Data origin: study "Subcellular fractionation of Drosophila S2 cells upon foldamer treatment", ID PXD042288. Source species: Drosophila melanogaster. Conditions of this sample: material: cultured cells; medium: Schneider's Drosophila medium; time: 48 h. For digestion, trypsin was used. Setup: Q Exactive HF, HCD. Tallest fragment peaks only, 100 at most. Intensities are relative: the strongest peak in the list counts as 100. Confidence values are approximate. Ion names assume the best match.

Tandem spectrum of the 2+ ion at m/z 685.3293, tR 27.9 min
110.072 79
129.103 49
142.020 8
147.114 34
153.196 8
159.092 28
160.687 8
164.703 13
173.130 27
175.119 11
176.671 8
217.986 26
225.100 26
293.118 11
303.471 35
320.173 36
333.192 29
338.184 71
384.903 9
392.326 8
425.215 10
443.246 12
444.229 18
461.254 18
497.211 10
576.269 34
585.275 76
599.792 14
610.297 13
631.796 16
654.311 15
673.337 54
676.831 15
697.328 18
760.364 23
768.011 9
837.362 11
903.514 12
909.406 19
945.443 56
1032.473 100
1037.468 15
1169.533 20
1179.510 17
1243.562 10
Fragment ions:
- 147.114: y1
- 333.192: y2
- 461.254: y3
- 673.337: y5
- 760.364: y6
- 945.443: y8
- 1032.473: y9
- 1169.533: y10
- 585.275: y10++
- 338.184: b3
- 425.215: b4
- 610.297: b6
- 697.328: b7
- 909.406: b9
- 1037.468: b10
- 129.103: y1-H2O
- 444.229: y3-NH3
- 320.173: b3-H2O
- 173.130: a2
- 225.100: int HS
- 110.072: Imm-H
- 159.092: Imm-W
First choice: SIHSGQSPDQWK
Estimated probability: 0.99
Other contenders: none
Elemental formula: C59H88N18O20
Precursor mass error: +1.3 ppm
Bonds covered: 8 of 11
Protein: cystathionine gamma-lyase (Cth, O97121)
Measured neutral mass: 1368.644 Da
Order not fixed by the main ion series: S1-I2, G5-Q6, P8-D9